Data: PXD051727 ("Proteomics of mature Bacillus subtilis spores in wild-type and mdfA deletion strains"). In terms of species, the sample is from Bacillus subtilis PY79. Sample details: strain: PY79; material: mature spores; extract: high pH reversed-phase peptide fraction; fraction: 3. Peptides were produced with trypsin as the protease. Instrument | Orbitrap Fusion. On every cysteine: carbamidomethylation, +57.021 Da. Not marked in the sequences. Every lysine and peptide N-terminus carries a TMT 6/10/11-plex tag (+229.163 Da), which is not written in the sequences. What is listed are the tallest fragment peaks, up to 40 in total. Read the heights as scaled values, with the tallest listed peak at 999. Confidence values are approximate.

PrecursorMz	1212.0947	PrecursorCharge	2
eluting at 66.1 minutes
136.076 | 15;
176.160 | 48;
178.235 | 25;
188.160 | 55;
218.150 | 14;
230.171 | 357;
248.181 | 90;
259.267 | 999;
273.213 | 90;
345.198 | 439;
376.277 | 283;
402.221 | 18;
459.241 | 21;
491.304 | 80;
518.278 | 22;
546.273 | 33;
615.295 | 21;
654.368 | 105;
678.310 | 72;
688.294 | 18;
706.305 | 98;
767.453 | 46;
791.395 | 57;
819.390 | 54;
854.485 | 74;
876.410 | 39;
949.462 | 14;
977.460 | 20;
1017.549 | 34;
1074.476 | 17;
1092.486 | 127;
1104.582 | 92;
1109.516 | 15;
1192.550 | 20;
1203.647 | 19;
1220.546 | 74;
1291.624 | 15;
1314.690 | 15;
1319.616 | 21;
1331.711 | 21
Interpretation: N[Deamidated]GGSCLGTDQVSYSLYDK
Confidence in the match: very strong
PTMs: deamidation on N1; Formula: C98[13C]8H165N23[15N]2O37S; Mass error: +0.8 ppm; Observed mass: 2422.175 Da
Identified fragments: 136.076 imm(Y), 230.171 whole tag, 345.198 b1, 376.277 y1, 402.221 b2, 459.241 b3, 491.304 y2, 518.278 a4, 546.273 b4, 654.368 y3, 678.310 a5, 688.294 b5-H2O, 706.305 b5, 767.453 y4, 791.395 a6, 819.390 b6, 854.485 y5, 876.410 b7, 949.462 a8, 977.460 b8, 1017.549 y6, 1074.476 b9-H2O, 1092.486 b9, 1104.582 y7, 1192.550 a10, 1203.647 y8, 1220.546 b10, 1291.624 a11, 1314.690 y9-NH3, 1319.616 b11, 1331.711 y9